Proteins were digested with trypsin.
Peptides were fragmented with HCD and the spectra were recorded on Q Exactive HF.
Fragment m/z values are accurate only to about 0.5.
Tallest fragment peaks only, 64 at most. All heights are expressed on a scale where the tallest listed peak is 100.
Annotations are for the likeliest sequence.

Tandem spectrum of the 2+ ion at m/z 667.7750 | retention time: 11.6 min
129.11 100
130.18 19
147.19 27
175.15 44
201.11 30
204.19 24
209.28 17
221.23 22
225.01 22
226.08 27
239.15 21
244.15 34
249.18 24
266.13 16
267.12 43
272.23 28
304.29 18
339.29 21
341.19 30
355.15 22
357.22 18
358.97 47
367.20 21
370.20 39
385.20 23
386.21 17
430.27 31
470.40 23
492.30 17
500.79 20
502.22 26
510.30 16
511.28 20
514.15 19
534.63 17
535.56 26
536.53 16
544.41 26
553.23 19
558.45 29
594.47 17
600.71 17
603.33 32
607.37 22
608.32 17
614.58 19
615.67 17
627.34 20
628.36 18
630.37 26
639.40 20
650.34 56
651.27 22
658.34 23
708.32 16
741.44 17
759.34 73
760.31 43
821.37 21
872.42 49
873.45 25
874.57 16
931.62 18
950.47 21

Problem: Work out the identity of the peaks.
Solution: 147.19 is y1, 204.19 is y2, 492.30 is y4, 708.32 is y6, 821.37 is y7, 950.47 is y8, 544.41 is y9^2+, 385.20 is b3, 514.15 is b4, 627.34 is b5, 129.11 is y1-18, 367.20 is b3-18, 357.22 is a3

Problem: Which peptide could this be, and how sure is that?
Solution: C[+57.0215]SHELSEC[+57.0215]QGK
Certainty: near certain, 99%
Not ruled out: none found

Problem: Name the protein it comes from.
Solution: Oxysterol-binding protein-related protein 7 (OSBPL7, Q9BZF2), residues 197 to 207.

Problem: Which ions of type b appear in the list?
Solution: b3, b4 and b5.

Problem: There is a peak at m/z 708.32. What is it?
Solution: Ion: y6. m/z: 708.32. Corresponds to the last 6 residues (SECQGK), charge 1+.